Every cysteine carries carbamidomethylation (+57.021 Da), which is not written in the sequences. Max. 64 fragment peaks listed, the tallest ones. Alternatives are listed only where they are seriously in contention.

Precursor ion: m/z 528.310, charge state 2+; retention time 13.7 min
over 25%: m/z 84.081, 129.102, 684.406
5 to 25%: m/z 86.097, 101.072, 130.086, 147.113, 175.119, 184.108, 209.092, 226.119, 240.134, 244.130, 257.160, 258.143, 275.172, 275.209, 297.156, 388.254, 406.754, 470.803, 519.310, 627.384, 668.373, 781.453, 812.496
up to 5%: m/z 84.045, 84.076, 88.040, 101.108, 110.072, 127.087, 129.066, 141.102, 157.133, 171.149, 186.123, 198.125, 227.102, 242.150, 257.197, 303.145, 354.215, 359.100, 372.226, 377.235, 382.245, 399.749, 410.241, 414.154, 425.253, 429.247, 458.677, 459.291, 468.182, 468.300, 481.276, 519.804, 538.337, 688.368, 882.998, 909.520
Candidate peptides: {"DKKGPAAIQK": "90%"}
Chemical formula: C46H82N14O14
Theoretical neutral mass: 1054.6135 Da
Intensity explained: 84%
Cleavages seen: 8 of 9
Order taken from the database: P5-A6
Peak assignments: 84.045 = Imm-Q-NH3 | 84.081 = Imm-K-NH3 | 86.097 = Imm-L/I | 88.040 = a1+ | 101.072 = Imm-Q | 101.108 = Imm-K | 129.102 = y1-H2O+ | 130.086 = y1-NH3+ | 147.113 = y1+ | 186.123 = int KG | 226.119 = b2-H2O+ | 227.102 = b2-NH3+ | 240.134 = int PAA | 242.150 = int IQ | 244.130 = b2+ | 257.160 = y2-H2O+ | 257.197 = int KK | 258.143 = y2-NH3+ | 275.172 = y2+ | 297.156 = int GPAA | 354.215 = b3-H2O+ | 372.226 = b3+ | 388.254 = y3+ | 406.754 = y8++ | 429.247 = b4+ | 459.291 = y4+ | 470.803 = y9++ | 481.276 = int PAAIQ | 519.310 = precursor-H2O++ | 519.804 = precursor-NH3++ | 627.384 = y6+ | 668.373 = b7+ | 684.406 = y7+ | 781.453 = b8+ | 812.496 = y8+ | 909.520 = b9+

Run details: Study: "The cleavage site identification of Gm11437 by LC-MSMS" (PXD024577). Sample source (organism): Mus musculus. Sample details: strain: Sf9 cells; material: purified protein from culture medium (gel band); genotype: expression of mouse Gm11437-FLAG-His; extract: in-gel digestion. Protein digestion was performed with chymotrypsin. Tandem mass spectra were obtained on Q Exactive.